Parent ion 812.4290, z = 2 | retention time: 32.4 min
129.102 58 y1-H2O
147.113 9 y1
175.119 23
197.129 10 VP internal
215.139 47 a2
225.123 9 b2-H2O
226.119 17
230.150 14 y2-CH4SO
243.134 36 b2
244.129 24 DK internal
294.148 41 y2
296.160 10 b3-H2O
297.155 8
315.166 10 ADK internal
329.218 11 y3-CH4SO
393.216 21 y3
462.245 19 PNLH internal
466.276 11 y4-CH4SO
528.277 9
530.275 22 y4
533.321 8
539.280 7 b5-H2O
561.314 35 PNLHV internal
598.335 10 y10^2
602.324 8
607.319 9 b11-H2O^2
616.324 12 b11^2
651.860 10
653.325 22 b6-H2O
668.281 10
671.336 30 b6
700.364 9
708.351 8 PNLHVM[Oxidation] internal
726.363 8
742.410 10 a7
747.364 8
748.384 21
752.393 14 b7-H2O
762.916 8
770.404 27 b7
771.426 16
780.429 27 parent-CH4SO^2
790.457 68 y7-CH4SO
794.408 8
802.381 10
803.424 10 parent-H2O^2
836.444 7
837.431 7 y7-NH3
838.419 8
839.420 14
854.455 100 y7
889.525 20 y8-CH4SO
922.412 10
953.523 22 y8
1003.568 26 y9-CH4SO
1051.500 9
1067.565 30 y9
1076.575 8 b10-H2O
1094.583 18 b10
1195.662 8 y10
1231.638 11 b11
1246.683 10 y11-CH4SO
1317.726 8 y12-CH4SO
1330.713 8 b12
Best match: ELADKNVPNLHVM[Oxidation]K, firm
Intensity explained: 80%
Precursor neutral mass: 1622.843 Da

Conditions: Organism(s): Homo sapiens. For these spectra the fragmentation method was HCD.